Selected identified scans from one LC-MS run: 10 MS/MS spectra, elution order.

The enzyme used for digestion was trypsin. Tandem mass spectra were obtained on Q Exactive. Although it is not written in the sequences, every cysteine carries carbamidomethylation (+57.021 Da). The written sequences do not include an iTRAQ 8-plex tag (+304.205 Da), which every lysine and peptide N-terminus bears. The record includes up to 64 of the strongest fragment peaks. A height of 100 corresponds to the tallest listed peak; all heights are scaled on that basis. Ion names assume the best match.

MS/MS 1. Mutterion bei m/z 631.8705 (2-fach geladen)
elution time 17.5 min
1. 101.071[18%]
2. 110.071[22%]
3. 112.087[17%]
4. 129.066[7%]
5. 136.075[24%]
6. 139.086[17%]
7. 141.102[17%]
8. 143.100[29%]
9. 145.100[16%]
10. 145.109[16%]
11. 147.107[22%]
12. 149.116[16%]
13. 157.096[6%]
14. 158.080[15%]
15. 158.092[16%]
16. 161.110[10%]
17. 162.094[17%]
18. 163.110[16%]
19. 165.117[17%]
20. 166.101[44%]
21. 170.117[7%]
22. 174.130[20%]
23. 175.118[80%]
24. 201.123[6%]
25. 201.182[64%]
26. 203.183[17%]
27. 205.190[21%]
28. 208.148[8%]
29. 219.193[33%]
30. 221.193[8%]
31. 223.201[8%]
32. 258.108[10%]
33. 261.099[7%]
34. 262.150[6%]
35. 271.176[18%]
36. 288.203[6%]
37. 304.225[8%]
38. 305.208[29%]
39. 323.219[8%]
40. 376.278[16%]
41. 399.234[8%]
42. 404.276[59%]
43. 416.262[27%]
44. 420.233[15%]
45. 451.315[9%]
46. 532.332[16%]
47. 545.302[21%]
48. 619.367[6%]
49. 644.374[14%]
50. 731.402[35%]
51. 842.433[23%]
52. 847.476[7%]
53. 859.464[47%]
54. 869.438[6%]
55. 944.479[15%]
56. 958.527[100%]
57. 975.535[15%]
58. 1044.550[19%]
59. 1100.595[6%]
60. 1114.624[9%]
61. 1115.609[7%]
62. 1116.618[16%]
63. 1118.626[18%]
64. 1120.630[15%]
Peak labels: {"b6-NH3": 958.527, "y1": 175.118, "b1": 404.276, "y7": 859.464, "y6": 731.402, "y3": 416.262, "y7-NH3": 842.433, "y4": 545.302, "y2-NH3": 271.176, "Q immonium": 101.071, "R-NH3 immonium": 112.087, "b2": 532.332, "y1-NH3": 158.092, "b6": 975.535, "y5": 644.374, "y3-NH3": 399.234, "b5": 847.476, "y2": 288.203, "b3": 619.367}
Plausible peptides: {"VQSVEQIR": "confident"}

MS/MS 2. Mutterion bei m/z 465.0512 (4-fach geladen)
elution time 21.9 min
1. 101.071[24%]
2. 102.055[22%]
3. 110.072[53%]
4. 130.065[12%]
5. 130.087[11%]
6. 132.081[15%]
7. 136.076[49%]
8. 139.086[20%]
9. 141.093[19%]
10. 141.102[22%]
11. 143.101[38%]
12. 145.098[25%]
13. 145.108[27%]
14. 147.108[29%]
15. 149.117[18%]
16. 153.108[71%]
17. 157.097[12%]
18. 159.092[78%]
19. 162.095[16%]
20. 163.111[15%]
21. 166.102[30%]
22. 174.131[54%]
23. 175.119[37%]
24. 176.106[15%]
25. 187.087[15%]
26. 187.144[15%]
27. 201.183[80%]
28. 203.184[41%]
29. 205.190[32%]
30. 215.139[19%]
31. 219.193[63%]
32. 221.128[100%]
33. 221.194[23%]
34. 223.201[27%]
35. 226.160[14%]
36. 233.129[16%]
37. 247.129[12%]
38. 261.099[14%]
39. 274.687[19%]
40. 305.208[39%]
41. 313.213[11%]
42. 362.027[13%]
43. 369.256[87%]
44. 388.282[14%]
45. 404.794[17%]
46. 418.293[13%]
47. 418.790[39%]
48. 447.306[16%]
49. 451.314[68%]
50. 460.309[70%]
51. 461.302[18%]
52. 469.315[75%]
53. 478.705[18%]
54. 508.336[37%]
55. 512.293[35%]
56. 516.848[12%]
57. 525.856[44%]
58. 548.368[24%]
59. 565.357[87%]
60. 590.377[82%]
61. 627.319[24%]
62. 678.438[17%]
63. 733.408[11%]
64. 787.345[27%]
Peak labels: {"b1 2+": 369.256, "y3": 565.357, "b5 2+": 590.377, "b3 2+": 469.315, "b3-H2O 2+": 460.309, "y1": 451.314, "b4 2+": 525.856, "intact tag": 305.208, "y2": 508.336, "E immonium": 102.055, "y4": 678.438, "y1 2+": 226.160, "b4-H2O 2+": 516.848}
Plausible peptides: {"KLSLELGGK": "confident"}

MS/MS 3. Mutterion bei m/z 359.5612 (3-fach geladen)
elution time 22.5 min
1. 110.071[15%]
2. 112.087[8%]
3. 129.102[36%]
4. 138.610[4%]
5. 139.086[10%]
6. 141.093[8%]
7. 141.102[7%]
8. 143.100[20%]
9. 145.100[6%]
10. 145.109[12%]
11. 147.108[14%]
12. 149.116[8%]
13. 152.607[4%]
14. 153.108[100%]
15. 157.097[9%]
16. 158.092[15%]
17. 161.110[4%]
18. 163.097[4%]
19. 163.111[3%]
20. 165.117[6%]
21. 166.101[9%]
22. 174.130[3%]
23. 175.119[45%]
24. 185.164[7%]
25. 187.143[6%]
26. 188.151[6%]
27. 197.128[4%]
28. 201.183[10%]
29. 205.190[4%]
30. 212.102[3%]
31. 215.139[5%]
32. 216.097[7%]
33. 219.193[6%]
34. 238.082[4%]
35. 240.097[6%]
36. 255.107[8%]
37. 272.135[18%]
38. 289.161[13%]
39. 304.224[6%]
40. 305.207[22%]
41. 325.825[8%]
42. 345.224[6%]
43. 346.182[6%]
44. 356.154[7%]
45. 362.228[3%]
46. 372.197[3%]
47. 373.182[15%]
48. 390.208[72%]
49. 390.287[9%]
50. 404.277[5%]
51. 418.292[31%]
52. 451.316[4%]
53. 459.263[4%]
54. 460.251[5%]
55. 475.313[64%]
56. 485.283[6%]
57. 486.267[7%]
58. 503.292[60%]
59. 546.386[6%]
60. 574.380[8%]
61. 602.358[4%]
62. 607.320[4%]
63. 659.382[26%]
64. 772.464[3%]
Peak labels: {"y3": 390.208, "b2": 475.313, "y4": 503.292, "y1": 175.119, "GV-CO internal": 129.102, "b1": 418.292, "y6": 659.382, "y2-NH3": 272.135, "y1-NH3": 158.092, "y3-NH3": 373.182, "y2": 289.161, "GV internal": 157.097, "b3": 574.380, "R-NH3 immonium": 112.087, "TN internal": 216.097, "y4-NH3": 486.267, "a3": 546.386, "IT-CO internal": 187.143, "y4-H2O": 485.283, "IT internal": 215.139, "y5": 602.358, "IT-H2O internal": 197.128, "y3-H2O": 372.197}
Plausible peptides: {"IGVITNR": "confident"}

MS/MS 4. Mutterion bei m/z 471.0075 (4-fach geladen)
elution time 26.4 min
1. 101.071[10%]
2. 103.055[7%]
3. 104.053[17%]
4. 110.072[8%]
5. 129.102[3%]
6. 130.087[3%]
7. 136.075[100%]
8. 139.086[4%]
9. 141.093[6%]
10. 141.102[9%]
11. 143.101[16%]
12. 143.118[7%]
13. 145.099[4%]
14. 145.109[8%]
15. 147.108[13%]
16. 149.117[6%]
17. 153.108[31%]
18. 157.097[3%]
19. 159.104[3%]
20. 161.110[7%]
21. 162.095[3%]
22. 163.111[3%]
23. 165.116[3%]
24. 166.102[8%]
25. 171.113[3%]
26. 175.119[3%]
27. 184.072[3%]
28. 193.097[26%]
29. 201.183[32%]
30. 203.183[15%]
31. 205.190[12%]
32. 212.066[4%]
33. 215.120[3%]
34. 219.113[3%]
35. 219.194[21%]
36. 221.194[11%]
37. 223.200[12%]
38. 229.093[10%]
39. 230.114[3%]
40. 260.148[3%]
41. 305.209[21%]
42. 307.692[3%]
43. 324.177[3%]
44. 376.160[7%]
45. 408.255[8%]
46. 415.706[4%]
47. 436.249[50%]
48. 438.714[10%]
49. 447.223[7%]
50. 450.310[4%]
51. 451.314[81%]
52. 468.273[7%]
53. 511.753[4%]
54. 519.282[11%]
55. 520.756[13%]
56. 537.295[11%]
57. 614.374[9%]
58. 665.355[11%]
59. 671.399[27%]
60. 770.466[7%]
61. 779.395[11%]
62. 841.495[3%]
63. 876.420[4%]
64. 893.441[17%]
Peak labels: {"Y immonium": 136.075, "y1": 451.314, "b1": 436.249, "y3": 671.399, "intact tag": 305.209, "b5": 893.441, "M immonium": 104.053, "b2-H2O": 519.282, "b2": 537.295, "b4": 779.395, "b3": 665.355, "Q immonium": 101.071, "NN internal": 229.093, "y2": 614.374, "a1": 408.255, "NNF internal": 376.160, "y4": 770.466, "AV-CO internal": 143.118, "b5-NH3": 876.420, "TQ internal": 230.114, "y2 2+": 307.692, "VG internal": 157.097, "VG-CO internal": 129.102, "FA internal": 219.113, "y5": 841.495, "AV internal": 171.113}
Plausible peptides: {"MTQNNFAVGYK": "confident"}

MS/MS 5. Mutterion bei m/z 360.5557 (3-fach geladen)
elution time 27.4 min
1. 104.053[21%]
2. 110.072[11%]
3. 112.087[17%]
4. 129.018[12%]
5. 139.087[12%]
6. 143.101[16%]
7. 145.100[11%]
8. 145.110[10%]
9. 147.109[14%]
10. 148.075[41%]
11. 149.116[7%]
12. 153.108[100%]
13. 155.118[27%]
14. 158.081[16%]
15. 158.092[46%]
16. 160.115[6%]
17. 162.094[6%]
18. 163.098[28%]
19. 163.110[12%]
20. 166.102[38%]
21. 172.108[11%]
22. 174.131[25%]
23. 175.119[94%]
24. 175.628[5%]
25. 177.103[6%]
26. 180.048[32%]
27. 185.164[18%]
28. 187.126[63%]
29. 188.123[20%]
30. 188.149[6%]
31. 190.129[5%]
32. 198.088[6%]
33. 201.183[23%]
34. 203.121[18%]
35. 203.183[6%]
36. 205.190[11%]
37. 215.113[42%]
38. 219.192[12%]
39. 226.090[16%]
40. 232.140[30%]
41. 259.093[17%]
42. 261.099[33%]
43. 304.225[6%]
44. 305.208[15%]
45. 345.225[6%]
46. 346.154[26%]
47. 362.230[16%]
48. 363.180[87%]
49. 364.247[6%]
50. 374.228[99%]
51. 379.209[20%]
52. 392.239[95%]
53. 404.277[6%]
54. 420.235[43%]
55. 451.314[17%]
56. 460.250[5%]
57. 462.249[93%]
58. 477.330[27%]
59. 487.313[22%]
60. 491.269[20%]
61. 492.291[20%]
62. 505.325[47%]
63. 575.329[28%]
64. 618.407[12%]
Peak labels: {"b1": 392.239, "y1": 175.119, "y4": 462.249, "y3": 363.180, "b2": 505.325, "y1-NH3": 158.092, "y2-NH3": 215.113, "y2": 232.140, "y5": 575.329, "a2": 477.330, "y3-NH3": 346.154, "b2-H2O": 487.313, "M immonium": 104.053, "R-NH3 immonium": 112.087, "intact tag": 305.208, "b3": 618.407, "a1": 364.247}
Plausible peptides: {"SLLVMGR": "confident"}

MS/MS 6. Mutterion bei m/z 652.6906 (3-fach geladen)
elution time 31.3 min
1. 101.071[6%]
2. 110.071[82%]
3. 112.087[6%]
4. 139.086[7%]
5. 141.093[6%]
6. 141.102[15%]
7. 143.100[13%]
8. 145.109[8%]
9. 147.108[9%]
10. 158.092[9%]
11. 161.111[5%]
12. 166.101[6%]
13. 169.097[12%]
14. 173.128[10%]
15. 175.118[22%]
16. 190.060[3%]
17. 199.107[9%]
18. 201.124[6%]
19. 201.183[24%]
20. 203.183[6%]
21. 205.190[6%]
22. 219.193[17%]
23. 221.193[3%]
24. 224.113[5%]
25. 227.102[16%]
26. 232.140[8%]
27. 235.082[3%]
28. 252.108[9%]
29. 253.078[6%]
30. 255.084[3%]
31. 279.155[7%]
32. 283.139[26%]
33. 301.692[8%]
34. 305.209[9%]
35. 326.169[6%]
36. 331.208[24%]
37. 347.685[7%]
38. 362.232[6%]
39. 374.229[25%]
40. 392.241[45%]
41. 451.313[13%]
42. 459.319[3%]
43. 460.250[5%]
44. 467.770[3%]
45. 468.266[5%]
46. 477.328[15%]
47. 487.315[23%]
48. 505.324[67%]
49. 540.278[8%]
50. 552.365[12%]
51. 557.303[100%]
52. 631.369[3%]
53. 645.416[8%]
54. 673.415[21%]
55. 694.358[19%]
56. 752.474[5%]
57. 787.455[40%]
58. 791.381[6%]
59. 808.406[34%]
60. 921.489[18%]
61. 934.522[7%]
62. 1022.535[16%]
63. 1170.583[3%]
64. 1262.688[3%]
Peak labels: {"y5": 557.303, "H immonium": 110.071, "b2": 505.324, "b1": 392.241, "b5": 787.455, "y7": 808.406, "PAN internal": 283.139, "y3": 331.208, "b2-H2O": 487.315, "y1": 175.118, "b4": 673.415, "y6": 694.358, "y8": 921.489, "y9": 1022.535, "PE internal": 227.102, "a2": 477.328, "PA-CO internal": 141.102, "PA internal": 169.097, "y1-NH3": 158.092, "NH internal": 252.108, "PE-CO internal": 199.107, "y2": 232.140, "y5-NH3": 540.278, "b6": 934.522, "y6 2+": 347.685, "y5 2+": 279.155, "PEV internal": 326.169, "y7-NH3": 791.381, "R-NH3 immonium": 112.087, "y4": 460.250, "NH-CO internal": 224.113, "b9": 1262.688}
Plausible peptides: {"SLPANFTLNHPEVGR": "confident"}

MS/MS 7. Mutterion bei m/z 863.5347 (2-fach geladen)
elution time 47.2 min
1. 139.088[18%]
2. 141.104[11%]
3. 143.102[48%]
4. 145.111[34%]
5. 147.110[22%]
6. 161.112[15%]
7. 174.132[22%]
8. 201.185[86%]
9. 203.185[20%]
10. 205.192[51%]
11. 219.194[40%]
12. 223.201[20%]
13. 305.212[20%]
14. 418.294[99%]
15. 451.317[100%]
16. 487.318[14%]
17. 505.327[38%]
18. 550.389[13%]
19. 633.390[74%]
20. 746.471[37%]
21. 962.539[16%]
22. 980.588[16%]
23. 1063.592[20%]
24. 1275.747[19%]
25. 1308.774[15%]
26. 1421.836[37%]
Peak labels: {"y1": 451.317, "b1": 418.294, "b3": 633.390, "b2": 505.327, "b4": 746.471, "intact tag": 305.212, "b7": 1063.592, "b9": 1275.747, "y6": 980.588, "b6": 962.539, "y9": 1308.774, "b2-H2O": 487.318, "y2": 550.389}
Plausible peptides: {"LSQLSETLVK": "probable"}

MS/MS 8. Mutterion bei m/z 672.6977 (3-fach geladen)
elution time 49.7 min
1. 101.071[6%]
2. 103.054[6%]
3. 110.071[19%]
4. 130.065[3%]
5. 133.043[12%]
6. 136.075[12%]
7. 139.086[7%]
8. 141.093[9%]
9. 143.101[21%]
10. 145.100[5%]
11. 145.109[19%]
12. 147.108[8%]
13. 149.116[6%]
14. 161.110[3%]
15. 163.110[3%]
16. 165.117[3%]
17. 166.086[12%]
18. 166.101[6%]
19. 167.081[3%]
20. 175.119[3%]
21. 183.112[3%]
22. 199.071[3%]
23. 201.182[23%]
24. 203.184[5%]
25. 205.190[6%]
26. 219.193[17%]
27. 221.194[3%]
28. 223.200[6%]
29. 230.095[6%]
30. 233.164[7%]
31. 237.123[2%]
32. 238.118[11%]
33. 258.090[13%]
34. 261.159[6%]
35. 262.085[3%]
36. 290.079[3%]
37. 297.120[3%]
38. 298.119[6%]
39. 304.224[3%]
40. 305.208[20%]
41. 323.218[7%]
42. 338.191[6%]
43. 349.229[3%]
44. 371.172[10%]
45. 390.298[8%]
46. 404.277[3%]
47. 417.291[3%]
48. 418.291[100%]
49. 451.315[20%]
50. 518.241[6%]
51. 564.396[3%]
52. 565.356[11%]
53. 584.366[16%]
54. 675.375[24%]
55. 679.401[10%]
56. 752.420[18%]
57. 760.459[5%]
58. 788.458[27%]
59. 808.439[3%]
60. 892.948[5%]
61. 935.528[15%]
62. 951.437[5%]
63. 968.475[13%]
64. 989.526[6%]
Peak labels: {"b1": 418.291, "b4": 788.458, "b3": 675.375, "intact tag": 305.208, "y1": 451.315, "b5": 935.528, "y5": 968.475, "C(cam) immonium": 133.043, "y2": 565.356, "PCI internal": 371.172, "y3": 679.401, "a1": 390.298, "PCIF internal": 518.241, "y5-NH3": 951.437, "a4": 760.459, "y4": 808.439}
Plausible peptides: {"LPCIFICENNK": "confident"}

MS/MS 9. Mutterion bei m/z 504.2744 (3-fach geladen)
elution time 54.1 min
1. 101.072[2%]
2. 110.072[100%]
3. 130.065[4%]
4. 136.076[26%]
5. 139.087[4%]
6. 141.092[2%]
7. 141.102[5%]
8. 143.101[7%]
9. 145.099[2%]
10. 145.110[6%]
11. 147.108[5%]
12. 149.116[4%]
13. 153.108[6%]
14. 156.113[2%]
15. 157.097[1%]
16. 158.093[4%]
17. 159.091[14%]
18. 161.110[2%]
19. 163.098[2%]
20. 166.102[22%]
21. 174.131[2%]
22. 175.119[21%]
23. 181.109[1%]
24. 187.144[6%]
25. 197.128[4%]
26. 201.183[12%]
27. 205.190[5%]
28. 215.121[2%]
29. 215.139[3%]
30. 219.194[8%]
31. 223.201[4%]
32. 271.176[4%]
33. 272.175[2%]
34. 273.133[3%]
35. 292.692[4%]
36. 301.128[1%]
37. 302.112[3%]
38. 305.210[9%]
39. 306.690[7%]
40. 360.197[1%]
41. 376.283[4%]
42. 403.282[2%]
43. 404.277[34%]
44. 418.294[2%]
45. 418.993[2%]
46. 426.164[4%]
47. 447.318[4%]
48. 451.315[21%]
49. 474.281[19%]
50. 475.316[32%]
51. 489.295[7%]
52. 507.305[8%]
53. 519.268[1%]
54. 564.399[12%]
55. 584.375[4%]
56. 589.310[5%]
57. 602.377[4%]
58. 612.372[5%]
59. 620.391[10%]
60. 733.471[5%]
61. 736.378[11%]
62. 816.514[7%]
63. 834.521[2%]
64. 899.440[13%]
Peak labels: {"H immonium": 110.072, "b1": 404.277, "b2": 475.316, "Y immonium": 136.076, "y1": 175.119, "y3": 474.281, "W immonium": 159.091, "y6": 899.440, "y5": 736.378, "intact tag": 305.210, "b3 2+": 306.690, "y4": 589.310, "b3": 612.372, "a1": 376.283, "YFD internal": 426.164, "a2": 447.318, "y2-NH3": 271.176, "y1-NH3": 158.093, "a3": 584.375, "DW internal": 302.112, "HY-CO internal": 273.133, "b6 2+": 519.268, "HY internal": 301.128}
Plausible peptides: {"VAHYFDWIR": "confident"}

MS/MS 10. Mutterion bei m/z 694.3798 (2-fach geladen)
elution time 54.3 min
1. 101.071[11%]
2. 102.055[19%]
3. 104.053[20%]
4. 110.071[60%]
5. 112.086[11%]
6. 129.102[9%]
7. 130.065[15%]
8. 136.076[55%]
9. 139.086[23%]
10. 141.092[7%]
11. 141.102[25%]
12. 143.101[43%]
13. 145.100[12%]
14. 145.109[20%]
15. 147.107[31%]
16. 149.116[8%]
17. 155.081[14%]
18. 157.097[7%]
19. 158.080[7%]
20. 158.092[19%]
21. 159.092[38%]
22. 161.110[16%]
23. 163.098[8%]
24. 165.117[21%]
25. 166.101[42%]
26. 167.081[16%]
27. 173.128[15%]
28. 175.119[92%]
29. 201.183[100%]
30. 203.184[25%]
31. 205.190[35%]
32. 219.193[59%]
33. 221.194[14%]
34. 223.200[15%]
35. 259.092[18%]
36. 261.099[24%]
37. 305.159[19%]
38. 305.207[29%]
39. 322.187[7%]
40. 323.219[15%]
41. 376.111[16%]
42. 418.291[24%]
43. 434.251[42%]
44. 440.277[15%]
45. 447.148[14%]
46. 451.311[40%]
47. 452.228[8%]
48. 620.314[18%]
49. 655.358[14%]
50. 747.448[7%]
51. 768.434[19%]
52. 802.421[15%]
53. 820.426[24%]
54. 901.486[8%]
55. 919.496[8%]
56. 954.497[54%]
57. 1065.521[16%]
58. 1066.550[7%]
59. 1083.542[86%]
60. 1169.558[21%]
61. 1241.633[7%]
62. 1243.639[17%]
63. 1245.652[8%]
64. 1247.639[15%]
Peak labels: {"y1": 175.119, "y8": 954.497, "b1": 434.251, "intact tag": 305.207, "b5": 820.426, "y1-NH3": 158.092, "E immonium": 102.055, "y6": 768.434, "y2-NH3": 305.159, "b3": 620.314, "b5-H2O": 802.421, "R-NH3 immonium": 112.086, "b6": 919.496, "y3-NH3": 452.228, "b6-H2O": 901.486, "y2": 322.187}
Plausible peptides: {"EGELSVFFR": "confident"}